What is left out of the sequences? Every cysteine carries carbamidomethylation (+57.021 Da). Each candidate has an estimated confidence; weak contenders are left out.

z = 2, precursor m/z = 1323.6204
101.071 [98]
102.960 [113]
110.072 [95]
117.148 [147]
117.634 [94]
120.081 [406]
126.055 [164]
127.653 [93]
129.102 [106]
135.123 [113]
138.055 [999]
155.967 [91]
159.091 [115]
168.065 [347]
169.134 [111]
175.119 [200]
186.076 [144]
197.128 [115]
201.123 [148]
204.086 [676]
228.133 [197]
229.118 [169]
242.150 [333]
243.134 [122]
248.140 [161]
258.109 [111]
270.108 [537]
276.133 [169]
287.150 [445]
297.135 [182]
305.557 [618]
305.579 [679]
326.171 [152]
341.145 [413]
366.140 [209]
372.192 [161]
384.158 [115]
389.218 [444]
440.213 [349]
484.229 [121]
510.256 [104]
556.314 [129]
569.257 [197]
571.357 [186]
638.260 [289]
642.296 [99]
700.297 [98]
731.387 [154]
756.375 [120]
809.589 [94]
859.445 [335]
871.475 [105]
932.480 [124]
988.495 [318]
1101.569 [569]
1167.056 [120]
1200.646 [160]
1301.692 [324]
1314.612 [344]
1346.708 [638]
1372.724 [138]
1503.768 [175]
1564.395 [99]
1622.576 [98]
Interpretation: QWPGDAVEMEMATVLEQCPSIVR
Posterior probability: 90%
Modified residues: only the fixed ones; Formula: C113H180N30O37S3; Calculated monoisotopic mass: 2645.2288 Da; Share of listed intensity explained: 37%; Protein: Tropomodulin-4 (Tmod4, Q9JLH8); Residues whose order the peaks leave open: Q1-E10, P19-V22
Assignments:
101.071 [98] (a1)
102.960 [113] (unassigned)
110.072 [95] (unassigned)
117.148 [147] (unassigned)
117.634 [94] (unassigned)
120.081 [406] (unassigned)
126.055 [164] (unassigned)
127.653 [93] (unassigned)
129.102 [106] (unassigned)
135.123 [113] (unassigned)
138.055 [999] (unassigned)
155.967 [91] (unassigned)
159.091 [115] (imm(W))
168.065 [347] (unassigned)
169.134 [111] (unassigned)
175.119 [200] (y1)
186.076 [144] (unassigned)
197.128 [115] (unassigned)
201.123 [148] (unassigned)
204.086 [676] (unassigned)
228.133 [197] (unassigned)
229.118 [169] (unassigned)
242.150 [333] (unassigned)
243.134 [122] (unassigned)
248.140 [161] (unassigned)
258.109 [111] (unassigned)
270.108 [537] (int. PGD)
276.133 [169] (unassigned)
287.150 [445] (a2)
297.135 [182] (b2-H2O)
305.557 [618] (unassigned)
305.579 [679] (unassigned)
326.171 [152] (unassigned)
341.145 [413] (int. PGDA)
366.140 [209] (unassigned)
372.192 [161] (unassigned)
384.158 [115] (unassigned)
389.218 [444] (unassigned)
440.213 [349] (int. PGDAV)
484.229 [121] (unassigned)
510.256 [104] (unassigned)
556.314 [129] (unassigned)
569.257 [197] (int. PGDAVE)
571.357 [186] (y5)
638.260 [289] (b6-NH3)
642.296 [99] (unassigned)
700.297 [98] (unassigned)
731.387 [154] (y6)
756.375 [120] (unassigned)
809.589 [94] (unassigned)
859.445 [335] (y7)
871.475 [105] (unassigned)
932.480 [124] (unassigned)
988.495 [318] (y8)
1101.569 [569] (y9)
1167.056 [120] (unassigned)
1200.646 [160] (y10)
1301.692 [324] (y11)
1314.612 [344] (parent-H2O^2)
1346.708 [638] (unassigned)
1372.724 [138] (y12)
1503.768 [175] (y13)
1564.395 [99] (unassigned)
1622.576 [98] (unassigned)

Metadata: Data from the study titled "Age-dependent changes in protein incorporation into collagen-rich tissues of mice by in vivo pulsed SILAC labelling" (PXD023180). Source organism: Mus musculus. Protease for the digest: trypsin. Fragment ions were generated by HCD.